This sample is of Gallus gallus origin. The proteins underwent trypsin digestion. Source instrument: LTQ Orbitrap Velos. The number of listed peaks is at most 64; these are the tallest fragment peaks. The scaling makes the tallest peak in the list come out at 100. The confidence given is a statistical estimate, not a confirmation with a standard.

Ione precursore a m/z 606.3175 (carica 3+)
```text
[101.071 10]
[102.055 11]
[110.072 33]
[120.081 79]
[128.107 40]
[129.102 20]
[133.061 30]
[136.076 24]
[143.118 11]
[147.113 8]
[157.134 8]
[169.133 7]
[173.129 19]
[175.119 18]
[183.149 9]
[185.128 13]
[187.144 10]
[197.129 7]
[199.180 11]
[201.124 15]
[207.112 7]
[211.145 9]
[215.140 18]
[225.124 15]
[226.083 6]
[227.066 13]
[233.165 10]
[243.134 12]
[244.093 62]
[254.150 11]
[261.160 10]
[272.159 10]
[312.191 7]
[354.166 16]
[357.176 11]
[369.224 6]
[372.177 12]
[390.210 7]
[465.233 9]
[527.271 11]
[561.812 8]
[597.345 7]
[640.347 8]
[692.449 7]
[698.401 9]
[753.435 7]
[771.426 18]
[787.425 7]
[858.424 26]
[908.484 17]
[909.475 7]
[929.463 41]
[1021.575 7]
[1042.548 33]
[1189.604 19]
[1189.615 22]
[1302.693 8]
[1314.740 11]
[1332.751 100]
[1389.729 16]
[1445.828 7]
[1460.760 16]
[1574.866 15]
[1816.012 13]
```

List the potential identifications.
DQLASIFLAC[+57.0215]TSHVVR (99%)

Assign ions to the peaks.
175.119 = y1; 597.345 = y5; 698.401 = y6; 858.424 = y7; 929.463 = y8; 465.233 = y8++; 1042.548 = y9; 1189.615 = y10; 1302.693 = y11; 1389.729 = y12; 1460.760 = y13; 787.425 = y14++; 244.093 = b2; 357.176 = b3; 226.083 = b2-H2O; 227.066 = b2-NH3; 254.150 = internal-LAS-H2O; 272.159 = internal-LAS; 101.071 = imm. Q; 110.072 = imm. H; 120.081 = imm. F